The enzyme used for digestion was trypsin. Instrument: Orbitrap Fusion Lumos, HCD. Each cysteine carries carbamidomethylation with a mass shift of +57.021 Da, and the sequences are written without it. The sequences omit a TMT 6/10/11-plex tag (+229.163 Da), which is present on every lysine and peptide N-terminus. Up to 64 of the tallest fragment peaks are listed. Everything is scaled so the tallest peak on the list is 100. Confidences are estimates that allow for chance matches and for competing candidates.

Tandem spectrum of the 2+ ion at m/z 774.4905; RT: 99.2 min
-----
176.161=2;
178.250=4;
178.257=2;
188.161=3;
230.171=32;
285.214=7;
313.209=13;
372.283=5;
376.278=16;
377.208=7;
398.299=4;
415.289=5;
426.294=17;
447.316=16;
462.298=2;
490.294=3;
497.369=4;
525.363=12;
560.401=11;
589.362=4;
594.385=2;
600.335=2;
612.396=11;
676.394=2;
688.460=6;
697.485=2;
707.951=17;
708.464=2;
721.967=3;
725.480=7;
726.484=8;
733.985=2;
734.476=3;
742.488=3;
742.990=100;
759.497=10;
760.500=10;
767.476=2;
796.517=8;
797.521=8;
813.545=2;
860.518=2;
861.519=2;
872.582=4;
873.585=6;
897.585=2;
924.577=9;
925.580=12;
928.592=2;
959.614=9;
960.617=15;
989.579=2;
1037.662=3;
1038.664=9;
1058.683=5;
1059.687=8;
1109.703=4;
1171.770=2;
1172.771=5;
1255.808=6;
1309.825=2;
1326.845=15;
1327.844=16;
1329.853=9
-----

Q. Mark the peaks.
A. 376.278 = y1 +K, 447.316 = y2 +A, 560.401 = y3 +I, 688.460 = y4 +Q, 759.497 = y5 +A, 872.582 = y6 +L, 959.614 = y7 +S, 1058.683 = y8 +V, 1171.770 = y9 +L, 377.208 = b1 +M(+15.99), 490.294 = b2 +L, 589.362 = b3 +V, 676.394 = b4 +S, 860.518 = b6 +LA, 426.294 = b2-CH4SO, 525.363 = b3-CH4SO, 612.396 = b4-CH4SO, 725.480 = b5-CH4SO, 796.517 = b6-CH4SO, 924.577 = b7-CH4SO, 1037.662 = b8-CH4SO, 462.298 = a2, 742.488 = precursor-CH4SO(2+), 230.171 = cleaved tag, 797.521 = b6-CH4SO iso1, 861.519 = b6 iso1

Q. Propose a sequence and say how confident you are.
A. M(+15.99)LVSLAQIAK
Conf.: 0.99

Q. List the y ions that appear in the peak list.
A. y1, y2, y3, y4, y5, y6, y7, y8 and y9.